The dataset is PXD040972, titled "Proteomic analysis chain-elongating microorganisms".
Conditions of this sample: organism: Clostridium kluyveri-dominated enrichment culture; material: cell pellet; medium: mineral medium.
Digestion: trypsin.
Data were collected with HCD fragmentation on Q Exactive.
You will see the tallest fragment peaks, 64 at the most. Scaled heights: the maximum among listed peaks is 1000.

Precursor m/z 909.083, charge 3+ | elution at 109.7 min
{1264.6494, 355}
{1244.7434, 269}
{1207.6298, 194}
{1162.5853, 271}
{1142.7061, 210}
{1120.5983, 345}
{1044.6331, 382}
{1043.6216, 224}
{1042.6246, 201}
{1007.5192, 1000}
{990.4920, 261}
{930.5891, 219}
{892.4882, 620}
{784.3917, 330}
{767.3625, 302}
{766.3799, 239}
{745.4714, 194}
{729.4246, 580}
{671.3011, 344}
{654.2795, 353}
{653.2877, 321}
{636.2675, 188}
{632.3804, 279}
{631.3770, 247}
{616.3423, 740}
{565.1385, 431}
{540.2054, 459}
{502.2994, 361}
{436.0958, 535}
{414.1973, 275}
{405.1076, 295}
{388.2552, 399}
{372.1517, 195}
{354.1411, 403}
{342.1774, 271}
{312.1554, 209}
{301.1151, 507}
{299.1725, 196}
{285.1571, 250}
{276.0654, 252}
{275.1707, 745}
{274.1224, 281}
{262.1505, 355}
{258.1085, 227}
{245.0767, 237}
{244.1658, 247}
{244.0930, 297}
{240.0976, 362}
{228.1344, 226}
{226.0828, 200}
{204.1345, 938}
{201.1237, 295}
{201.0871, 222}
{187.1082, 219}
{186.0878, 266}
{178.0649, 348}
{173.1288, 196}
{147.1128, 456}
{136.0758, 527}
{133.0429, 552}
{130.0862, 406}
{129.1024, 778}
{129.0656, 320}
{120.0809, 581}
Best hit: EQNEGLIIC(+57.02)C(+57.02)DEGSIDYLNNLAGK
Confidence: firm, 99%
PTMs: carbamidomethylation on C9 and carbamidomethylation on C10; Molecular formula: C113H181N31O43S2; Calculated mass: 2724.2371 Da; Intensity explained: 78%; Bonds covered: 16 of 23; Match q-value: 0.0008
What each peak is:
  129.07 int. AG
  129.10 y1-H2O
  130.09 y1-NH3
  133.04 imm(C(cam))
  136.08 imm(Y)
  147.11 y1
  173.13 int. SI-CO
  187.11 y2-NH3
  201.12 int. SI
  204.13 y2
  226.08 int. NE-H2O
  228.13 int. LN
  240.10 b2-H2O
  244.09 int. NE
  245.08 int. DE
  258.11 b2
  274.12 int. IC(+57.02)
  275.17 y3
  276.07 int. C(+57.02)D
  299.17 int. NLA
  301.12 int. NEG
  342.18 int. LNN
  354.14 b3-H2O
  372.15 b3
  388.26 y4
  405.11 int. C(+57.02)DE
  414.20 int. NEGL
  436.10 int. C(+57.02)C(+57.02)D
  502.30 y5
  540.21 b5-H2O
  565.14 int. C(+57.02)C(+57.02)DE
  616.34 y6
  653.29 b6-H2O
  654.28 b6-NH3
  671.30 b6
  729.42 y7
  766.38 b7-H2O
  767.36 b7-NH3
  784.39 b7
  892.49 y8
  990.49 y9-NH3
  1007.52 y9
  1120.60 y10
  1207.63 y11
  1264.65 y12